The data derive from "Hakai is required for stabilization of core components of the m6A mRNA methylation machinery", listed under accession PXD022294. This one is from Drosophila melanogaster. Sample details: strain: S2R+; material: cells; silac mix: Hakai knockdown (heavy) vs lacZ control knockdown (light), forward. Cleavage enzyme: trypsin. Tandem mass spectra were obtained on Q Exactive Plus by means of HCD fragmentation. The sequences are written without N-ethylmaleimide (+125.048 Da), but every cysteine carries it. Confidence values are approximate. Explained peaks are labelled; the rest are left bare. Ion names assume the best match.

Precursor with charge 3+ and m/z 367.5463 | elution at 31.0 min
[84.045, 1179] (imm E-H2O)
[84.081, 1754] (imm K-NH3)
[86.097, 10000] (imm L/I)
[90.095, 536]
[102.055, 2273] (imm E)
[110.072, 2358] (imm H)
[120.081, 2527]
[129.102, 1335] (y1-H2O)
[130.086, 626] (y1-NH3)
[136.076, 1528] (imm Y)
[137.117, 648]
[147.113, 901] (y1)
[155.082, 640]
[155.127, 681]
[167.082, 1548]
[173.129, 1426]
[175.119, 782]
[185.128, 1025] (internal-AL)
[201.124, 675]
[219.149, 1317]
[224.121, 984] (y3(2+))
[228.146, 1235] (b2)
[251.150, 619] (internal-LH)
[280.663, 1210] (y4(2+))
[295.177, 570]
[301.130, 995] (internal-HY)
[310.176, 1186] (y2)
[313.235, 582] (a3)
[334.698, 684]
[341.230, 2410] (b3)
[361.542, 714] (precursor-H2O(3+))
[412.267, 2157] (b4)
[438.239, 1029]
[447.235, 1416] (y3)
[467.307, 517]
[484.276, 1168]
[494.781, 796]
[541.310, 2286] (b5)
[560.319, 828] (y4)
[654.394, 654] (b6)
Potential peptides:
- RALAELHYK (confident)
Theoretical neutral mass: 1099.6138 Da
Share of listed intensity explained: 72%
Measured neutral mass: 1099.617 Da